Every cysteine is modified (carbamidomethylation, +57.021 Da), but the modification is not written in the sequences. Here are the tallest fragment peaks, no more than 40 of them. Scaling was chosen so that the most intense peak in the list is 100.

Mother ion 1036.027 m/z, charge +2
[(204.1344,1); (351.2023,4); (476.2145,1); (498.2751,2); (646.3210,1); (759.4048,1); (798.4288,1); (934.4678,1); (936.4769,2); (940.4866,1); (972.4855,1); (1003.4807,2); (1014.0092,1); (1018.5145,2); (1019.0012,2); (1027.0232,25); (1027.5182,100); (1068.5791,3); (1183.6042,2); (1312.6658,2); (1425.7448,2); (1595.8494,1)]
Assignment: QAFEGLLEDKSNQLFFGK - 99%
Modified residues: none
Calculated mass: 2070.0422 Da
Intensity explained: 96%
Observed mass: 2070.039 Da
Residues the ladder does not order: Q1-A2, F3-E4, G5-L6, S11-L14, G17-K18
Marked peaks: y(2) 204.1344 | y(3) 351.2023 | b(4) 476.2145 | y(4) 498.2751 | b(6) 646.3210 | b(7) 759.4048 | y(14)(2+) 798.4288 | b(16)(2+) 934.4678 | y(16)(2+) 936.4769 | y(8) 940.4866 | b(9) 1003.4807 | parent-H2O(2+) 1027.0232 | parent-NH3(2+) 1027.5182 | y(9) 1068.5791 | y(10) 1183.6042 | y(11) 1312.6658 | y(12) 1425.7448 | y(14) 1595.8494

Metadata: The sample: run type: standard. The method of fragmentation was HCD. No biological sample was used; the peptides were synthesised.